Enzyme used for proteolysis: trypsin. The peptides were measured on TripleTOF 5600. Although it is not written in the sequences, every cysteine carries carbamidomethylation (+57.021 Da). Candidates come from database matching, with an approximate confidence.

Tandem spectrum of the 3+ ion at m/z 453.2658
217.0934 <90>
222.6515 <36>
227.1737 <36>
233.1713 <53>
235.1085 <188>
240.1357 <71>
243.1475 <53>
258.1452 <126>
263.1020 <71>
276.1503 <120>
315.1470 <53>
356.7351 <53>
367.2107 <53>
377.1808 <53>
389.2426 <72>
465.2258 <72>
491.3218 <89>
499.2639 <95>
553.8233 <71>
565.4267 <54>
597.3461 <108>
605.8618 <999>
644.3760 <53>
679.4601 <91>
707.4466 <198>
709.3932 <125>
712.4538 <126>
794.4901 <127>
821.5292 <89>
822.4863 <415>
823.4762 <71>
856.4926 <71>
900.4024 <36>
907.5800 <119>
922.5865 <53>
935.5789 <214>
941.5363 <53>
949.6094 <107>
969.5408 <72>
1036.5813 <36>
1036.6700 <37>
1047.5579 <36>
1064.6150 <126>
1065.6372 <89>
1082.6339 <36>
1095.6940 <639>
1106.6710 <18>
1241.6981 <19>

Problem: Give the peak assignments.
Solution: 227.1737: int. LI; 235.1085: a2; 243.1475: y4-NH3++; 258.1452: y2-H2O; 263.1020: b2; 276.1503: y2; 356.7351: y6++; 389.2426: y3; 491.3218: y8++; 499.2639: int. DNLR; 597.3461: b10-H2O++; 605.8618: y10++; 712.4538: y6; 969.5408: b8; 1064.6150: b9-H2O; 1082.6339: b9; 1095.6940: y9

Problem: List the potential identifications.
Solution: FDNLRPLIIEK
Estimated confidence: near certain, 99%

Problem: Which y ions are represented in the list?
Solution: y2, y3, y6, y8, y9 and y10.

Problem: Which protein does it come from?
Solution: Coatomer subunit beta (copb1, A0A8C7SAA5), residues 431 to 441 (not unique: other genes encoding it, 3).

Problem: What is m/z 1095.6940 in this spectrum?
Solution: mz=1095.6940; ion=y9; description=the last 9 residues (NLRPLIIEK), charge 1+

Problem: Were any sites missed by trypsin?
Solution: There are none.